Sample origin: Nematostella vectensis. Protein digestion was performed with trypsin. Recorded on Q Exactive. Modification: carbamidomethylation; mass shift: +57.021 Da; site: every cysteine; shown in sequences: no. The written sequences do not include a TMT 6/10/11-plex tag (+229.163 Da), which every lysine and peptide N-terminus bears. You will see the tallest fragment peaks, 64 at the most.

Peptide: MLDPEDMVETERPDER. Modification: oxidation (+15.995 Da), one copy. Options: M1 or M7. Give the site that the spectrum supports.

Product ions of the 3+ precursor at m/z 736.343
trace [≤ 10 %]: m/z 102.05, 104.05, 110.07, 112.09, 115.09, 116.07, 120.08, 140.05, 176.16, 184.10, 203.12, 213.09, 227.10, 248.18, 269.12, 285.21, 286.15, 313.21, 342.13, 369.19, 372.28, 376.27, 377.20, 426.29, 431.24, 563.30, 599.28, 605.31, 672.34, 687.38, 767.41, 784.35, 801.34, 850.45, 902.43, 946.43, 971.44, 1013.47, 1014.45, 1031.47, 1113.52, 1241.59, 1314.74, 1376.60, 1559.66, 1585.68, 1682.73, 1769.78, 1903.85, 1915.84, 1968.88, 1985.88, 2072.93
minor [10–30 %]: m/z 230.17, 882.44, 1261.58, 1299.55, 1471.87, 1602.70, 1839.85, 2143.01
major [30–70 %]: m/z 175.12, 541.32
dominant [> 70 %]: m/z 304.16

M1, not M7, is consistent with b3 at 605.31, y10 at 1261.58 and y13 at 1602.70. The site of modification is M1; the peptide is M(ox)LDPEDMVETERPDER.

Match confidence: very high, 99%
Explained peaks:
mz,ion
175.12,y1
304.16,y2
672.34,y5
902.43,y7
1031.47,y8
1261.58,y10
1376.60,y11
1602.70,y13
377.20,b1
605.31,b3
946.43,b6
1903.85,b14
286.15,y2-18
784.35,y6-17
1014.45,y8-17
1113.52,y9-17
1585.68,y13-17
426.29,b2-64
541.32,b3-64
767.41,b5-64
882.44,b6-64
1013.47,b7-64
1241.59,b9-64
1839.85,b14-64
213.09,int(DP)
227.10,int(PE)
342.13,int(DPE)
369.19,int(RPD)
102.05,imm(E)
104.05,imm(M)
112.09,imm(R-17)
230.17,intact tag